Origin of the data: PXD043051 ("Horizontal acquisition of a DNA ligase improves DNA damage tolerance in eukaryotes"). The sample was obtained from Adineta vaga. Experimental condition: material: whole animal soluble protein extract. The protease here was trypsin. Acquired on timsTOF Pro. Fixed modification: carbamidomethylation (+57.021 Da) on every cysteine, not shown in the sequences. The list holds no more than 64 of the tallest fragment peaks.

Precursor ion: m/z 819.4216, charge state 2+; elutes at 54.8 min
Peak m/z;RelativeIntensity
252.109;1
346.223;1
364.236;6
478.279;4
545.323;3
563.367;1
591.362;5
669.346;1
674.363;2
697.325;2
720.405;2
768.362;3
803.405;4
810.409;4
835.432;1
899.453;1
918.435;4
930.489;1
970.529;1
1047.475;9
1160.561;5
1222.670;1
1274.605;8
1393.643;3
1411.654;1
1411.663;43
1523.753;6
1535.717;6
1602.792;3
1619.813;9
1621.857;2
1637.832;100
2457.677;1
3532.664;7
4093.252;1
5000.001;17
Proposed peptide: LLHNIEDEEAWIR
Reliability: 99%
PTMs: none; Theoretical neutral mass: 1636.8209 Da; Mass error: +4.7 ppm; Share of listed intensity explained: 77%; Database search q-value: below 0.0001; Neutral mass: 1636.829 Da; Residues whose order the peaks leave open: A10-R13
Ion assignments: b3-H2O at 346.223 | b3 at 364.236 | b4 at 478.279 | y4 at 545.323 | a5 at 563.367 | b5 at 591.362 | y5 at 674.363 | y11-H2O 2+ at 697.325 | b6 at 720.405 | y6 at 803.405 | p-H2O 2+ at 810.409 | b7 at 835.432 | y7 at 918.435 | y8 at 1047.475 | y9 at 1160.561 | y10 at 1274.605 | y11-H2O at 1393.643 | y11 at 1411.663 | p at 1637.832